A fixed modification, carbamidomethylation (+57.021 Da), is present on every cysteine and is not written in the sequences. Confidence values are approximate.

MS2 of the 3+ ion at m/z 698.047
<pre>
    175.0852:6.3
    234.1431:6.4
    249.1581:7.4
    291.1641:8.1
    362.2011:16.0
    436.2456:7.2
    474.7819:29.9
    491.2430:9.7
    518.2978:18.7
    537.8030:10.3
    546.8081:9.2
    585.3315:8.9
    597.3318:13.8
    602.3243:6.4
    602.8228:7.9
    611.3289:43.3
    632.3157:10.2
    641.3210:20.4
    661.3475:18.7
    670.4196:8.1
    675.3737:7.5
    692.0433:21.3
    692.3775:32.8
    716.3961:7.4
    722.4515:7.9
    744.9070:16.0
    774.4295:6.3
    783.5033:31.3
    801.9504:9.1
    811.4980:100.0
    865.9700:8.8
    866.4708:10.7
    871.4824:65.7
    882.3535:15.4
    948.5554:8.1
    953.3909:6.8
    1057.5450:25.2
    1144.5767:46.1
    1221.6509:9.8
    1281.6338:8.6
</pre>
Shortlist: {"RVIESLIHSGEPLGLEAGSK": "99%"}
Elemental formula: C91H154N26O30; Calculated monoisotopic mass: 2091.1324 Da; Share of listed intensity explained: 88%; Cleavages seen: 13 of 19; Residues whose order the peaks leave open: R1-S5, S19-K20
Ion assignments:
<pre>
    175.0852:6.3 none
    234.1431:6.4 y2
    249.1581:7.4 none
    291.1641:8.1 y3
    362.2011:16.0 y4
    436.2456:7.2 y9^2
    474.7819:29.9 b8^2
    491.2430:9.7 y5
    518.2978:18.7 b9^2
    537.8030:10.3 b10-18^2
    546.8081:9.2 b10^2
    585.3315:8.9 b5
    597.3318:13.8 none
    602.3243:6.4 b11-18^2
    602.8228:7.9 b11-18^2 13C
    611.3289:43.3 b11^2
    632.3157:10.2 y13-18^2
    641.3210:20.4 y13^2
    661.3475:18.7 y7
    670.4196:8.1 none
    675.3737:7.5 none
    692.0433:21.3 precursor-18^3
    692.3775:32.8 precursor-17^3
    716.3961:7.4 b13^2
    722.4515:7.9 none
    744.9070:16.0 b14^2
    774.4295:6.3 y8
    783.5033:31.3 a7
    801.9504:9.1 none
    811.4980:100.0 b7
    865.9700:8.8 b16^2
    866.4708:10.7 b16^2 13C
    871.4824:65.7 y9
    882.3535:15.4 none
    948.5554:8.1 b8
    953.3909:6.8 none
    1057.5450:25.2 y11
    1144.5767:46.1 y12
    1221.6509:9.8 b11
    1281.6338:8.6 y13
</pre>

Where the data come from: Digestion of the proteins employed trypsin. The fragmentation method was HCD, and the measurements were made on Orbitrap Fusion Lumos.